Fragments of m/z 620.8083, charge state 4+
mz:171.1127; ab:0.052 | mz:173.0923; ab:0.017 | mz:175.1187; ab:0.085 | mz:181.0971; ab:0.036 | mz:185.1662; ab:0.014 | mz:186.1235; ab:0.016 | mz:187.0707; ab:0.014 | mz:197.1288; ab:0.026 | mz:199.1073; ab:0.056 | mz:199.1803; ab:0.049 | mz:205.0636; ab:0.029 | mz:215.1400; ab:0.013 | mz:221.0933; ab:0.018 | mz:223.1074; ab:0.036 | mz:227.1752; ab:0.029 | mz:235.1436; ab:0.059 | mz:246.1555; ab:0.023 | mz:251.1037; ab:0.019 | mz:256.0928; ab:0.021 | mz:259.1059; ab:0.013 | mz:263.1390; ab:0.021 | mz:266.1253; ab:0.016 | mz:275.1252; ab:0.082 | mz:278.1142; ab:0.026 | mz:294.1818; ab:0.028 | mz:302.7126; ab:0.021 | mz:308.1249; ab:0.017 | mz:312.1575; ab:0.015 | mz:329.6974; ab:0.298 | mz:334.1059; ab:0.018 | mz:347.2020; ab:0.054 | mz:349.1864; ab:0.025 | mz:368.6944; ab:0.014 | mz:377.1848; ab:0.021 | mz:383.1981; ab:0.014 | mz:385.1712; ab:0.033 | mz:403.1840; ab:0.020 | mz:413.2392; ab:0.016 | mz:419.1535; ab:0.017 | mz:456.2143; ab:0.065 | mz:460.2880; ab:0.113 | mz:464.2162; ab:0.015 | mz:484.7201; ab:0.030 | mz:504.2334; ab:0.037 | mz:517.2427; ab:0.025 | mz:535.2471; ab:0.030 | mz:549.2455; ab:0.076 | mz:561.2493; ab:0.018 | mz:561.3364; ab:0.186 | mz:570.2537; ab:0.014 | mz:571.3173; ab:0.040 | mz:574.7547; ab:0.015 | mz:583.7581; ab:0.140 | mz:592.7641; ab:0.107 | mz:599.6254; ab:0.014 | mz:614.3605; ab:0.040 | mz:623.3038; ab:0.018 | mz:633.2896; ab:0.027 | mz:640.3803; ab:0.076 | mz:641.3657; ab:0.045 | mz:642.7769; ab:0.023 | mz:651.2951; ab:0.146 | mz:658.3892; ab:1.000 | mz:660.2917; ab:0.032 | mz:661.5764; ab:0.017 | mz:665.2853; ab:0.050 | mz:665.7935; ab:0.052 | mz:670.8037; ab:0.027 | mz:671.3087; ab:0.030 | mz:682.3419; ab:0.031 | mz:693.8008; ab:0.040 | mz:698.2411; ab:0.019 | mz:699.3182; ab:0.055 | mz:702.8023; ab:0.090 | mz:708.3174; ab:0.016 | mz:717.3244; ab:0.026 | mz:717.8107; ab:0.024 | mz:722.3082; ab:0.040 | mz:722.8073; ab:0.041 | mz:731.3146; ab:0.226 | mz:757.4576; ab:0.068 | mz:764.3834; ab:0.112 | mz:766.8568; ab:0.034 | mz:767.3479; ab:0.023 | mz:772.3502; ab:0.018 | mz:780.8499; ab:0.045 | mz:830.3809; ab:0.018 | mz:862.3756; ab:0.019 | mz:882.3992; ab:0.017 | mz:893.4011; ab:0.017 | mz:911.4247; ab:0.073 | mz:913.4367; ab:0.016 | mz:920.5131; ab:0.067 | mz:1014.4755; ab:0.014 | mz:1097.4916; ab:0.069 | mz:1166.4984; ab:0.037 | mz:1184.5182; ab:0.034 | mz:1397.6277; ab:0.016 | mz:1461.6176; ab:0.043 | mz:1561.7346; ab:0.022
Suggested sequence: HHQTFIM[Oxidation]GESYGGVYVPTLTAR
Estimated probability: 0.99
Mass error: +3.5 ppm | Bond coverage: 19 of 21 | Species: Caenorhabditis elegans | Neutral mass: 2479.204 Da | Residues whose order the peaks leave open: Y11-G12
Interpreted peaks: {"y1 +R": 175.1187, "y2 +A": 246.1555, "y3 +T": 347.2020, "y4 +L": 460.2880, "y5 +T": 561.3364, "y6 +P": 658.3892, "y6²⁺": 329.6974, "y7 +V": 757.4576, "y8 +Y": 920.5131, "b2 +HH": 275.1252, "b3 +Q": 403.1840, "b4 +T": 504.2334, "b5 +F": 651.2951, "b6 +I": 764.3834, "b7 +M[Oxidation]": 911.4247, "b7²⁺": 456.2143, "b8²⁺ +G": 484.7201, "b9 +E": 1097.4916, "b9²⁺": 549.2455, "b10 +S": 1184.5182, "b10²⁺": 592.7641, "b12²⁺ +YG": 702.8023, "b13 +G": 1461.6176, "b13²⁺": 731.3146, "b14²⁺ +V": 780.8499, "b15²⁺ +Y": 862.3756, "y6-H2O": 640.3803, "y6-NH3": 641.3657, "b3-H2O": 385.1712, "b5-H2O": 633.2896, "b7-H2O": 893.4011, "b10-H2O": 1166.4984, "b10-H2O²⁺": 583.7581, "b11-H2O²⁺": 665.2853, "b12-H2O²⁺": 693.8008, "b13-CH4SO": 1397.6277, "b13-H2O²⁺": 722.3082, "b13-NH3²⁺": 722.8073, "a5": 623.3038, "int PT-CO": 171.1127, "int TA": 173.0923, "int PT-H2O": 181.0971, "int GE": 187.0707, "int VP": 197.1288, "int PT": 199.1073, "int M[Oxidation]G": 205.0636, "int TL": 215.1400, "int YG": 221.0933, "int SY-CO": 223.1074, "int VY-CO": 235.1436, "int SY": 251.1037, "int VY": 263.1390, "int HQ": 266.1253, "int YGG": 278.1142, "int SYG": 308.1249, "int M[Oxidation]GE": 334.1059, "int QTF": 377.1848, "int PTLT": 413.2392}

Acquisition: Species in the dataset: Caenorhabditis elegans and Homo sapiens. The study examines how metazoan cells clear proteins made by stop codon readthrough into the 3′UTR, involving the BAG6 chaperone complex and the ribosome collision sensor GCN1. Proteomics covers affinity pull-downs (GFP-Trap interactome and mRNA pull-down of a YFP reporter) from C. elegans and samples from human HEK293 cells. For digestion, trypsin was used. Spectra from Q Exactive HF, fragmentation method HCD.